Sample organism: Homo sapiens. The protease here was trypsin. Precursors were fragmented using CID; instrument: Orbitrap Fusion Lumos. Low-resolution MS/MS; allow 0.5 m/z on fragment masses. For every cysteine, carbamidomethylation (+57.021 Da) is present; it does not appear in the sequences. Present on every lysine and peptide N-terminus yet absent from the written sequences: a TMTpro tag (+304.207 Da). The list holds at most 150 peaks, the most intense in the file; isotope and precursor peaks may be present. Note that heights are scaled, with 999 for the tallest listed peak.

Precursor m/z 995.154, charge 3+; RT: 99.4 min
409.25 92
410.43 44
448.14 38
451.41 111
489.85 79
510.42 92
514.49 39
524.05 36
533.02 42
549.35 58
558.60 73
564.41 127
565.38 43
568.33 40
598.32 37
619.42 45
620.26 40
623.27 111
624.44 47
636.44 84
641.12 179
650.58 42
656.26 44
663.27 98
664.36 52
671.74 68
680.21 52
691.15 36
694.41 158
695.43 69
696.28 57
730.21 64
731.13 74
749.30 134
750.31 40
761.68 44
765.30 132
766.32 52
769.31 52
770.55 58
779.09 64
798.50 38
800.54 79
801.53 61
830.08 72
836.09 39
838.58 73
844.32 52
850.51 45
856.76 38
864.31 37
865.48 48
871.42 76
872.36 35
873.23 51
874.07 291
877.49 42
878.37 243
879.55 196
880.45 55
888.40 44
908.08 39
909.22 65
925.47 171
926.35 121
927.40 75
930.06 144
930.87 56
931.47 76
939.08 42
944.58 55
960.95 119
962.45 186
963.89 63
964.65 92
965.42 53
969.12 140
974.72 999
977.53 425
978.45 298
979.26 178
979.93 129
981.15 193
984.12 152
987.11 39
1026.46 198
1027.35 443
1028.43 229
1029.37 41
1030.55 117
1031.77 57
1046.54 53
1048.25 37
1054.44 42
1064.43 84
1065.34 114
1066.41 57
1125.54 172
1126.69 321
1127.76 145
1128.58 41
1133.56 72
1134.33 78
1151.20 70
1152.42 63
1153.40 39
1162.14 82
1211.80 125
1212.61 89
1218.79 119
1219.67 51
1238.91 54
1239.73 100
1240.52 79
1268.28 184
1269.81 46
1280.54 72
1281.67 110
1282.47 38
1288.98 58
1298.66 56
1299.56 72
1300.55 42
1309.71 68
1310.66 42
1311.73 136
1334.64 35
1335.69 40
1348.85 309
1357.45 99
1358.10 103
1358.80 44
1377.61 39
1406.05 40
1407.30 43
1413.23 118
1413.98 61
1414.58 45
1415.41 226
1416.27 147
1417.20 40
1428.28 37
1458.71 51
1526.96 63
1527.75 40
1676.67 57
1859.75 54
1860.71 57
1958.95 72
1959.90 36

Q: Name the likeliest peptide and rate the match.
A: EDSLEVSSFCSEALVTCAALTHPR, probability 0.99

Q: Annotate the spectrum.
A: 409.25 = y3, 623.27 = y5, 694.41 = y6, 765.30 = y7, 925.47 = y8, 1026.46 = y9, 1125.54 = y10, 1309.71 = y12, 960.95 = y17++, 549.35 = b2, 636.44 = b3, 749.30 = b4, 878.37 = b5, 977.53 = b6, 1064.43 = b7, 1298.66 = b9, 1458.71 = b10, 930.06 = b14++, 979.93 = b15++, 1046.54 = b7-H2O, 1133.56 = b8-H2O, 624.44 = y5 13C, 695.43 = y6 13C, 750.31 = b4 13C, 766.32 = y7 13C, 926.35 = y8 13C, 978.45 = b6 13C, 1310.66 = y12 13C